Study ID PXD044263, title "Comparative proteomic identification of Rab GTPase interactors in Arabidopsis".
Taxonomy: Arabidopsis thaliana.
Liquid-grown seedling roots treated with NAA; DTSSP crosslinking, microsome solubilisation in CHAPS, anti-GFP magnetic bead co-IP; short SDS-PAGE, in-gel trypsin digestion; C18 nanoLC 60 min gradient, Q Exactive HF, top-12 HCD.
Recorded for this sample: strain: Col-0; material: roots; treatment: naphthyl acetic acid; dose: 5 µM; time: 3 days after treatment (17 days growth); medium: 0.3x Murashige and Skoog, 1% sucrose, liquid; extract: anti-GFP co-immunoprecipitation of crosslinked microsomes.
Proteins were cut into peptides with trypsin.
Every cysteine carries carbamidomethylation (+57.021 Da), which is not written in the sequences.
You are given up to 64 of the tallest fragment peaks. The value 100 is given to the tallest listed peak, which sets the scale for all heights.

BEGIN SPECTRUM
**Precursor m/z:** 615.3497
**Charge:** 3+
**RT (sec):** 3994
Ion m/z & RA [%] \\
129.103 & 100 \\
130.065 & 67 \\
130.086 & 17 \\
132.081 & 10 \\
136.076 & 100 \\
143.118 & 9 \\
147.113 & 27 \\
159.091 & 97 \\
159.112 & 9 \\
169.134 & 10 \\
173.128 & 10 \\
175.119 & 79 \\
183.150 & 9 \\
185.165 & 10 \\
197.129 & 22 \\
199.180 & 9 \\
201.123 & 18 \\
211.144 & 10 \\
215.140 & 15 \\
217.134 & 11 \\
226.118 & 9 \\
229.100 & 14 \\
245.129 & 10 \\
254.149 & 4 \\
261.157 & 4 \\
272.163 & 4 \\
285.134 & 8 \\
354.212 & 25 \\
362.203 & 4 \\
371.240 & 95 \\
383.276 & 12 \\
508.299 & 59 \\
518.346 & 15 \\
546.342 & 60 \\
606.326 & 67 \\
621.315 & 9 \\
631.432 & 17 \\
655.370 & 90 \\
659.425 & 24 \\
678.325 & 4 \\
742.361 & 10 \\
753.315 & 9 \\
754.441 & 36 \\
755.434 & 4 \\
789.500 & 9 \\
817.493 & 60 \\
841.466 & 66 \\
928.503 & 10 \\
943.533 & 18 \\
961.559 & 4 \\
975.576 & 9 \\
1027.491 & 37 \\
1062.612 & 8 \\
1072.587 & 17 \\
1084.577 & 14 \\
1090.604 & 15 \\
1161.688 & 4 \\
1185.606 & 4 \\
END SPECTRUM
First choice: RLIYITGWSVFHPVR (confident)
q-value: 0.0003; Observed mass: 1843.027 Da
Assignments: immonium Y at 136.076, immonium W at 159.091, PV-CO internal at 169.134, y1 at 175.119, PV internal at 197.129, IT internal at 215.140, FH internal at 285.134, y3-NH3 at 354.212, y3 at 371.240, b3 at 383.276, y4 at 508.299, a4 at 518.346, b4 at 546.342, a5 at 631.432, y5 at 655.370, b5 at 659.425, y6 at 754.441, a7 at 789.500, b7 at 817.493, y7 at 841.466, a9 at 1062.612, b9-H2O at 1072.587, y9 at 1084.577, b9 at 1090.604, y10 at 1185.606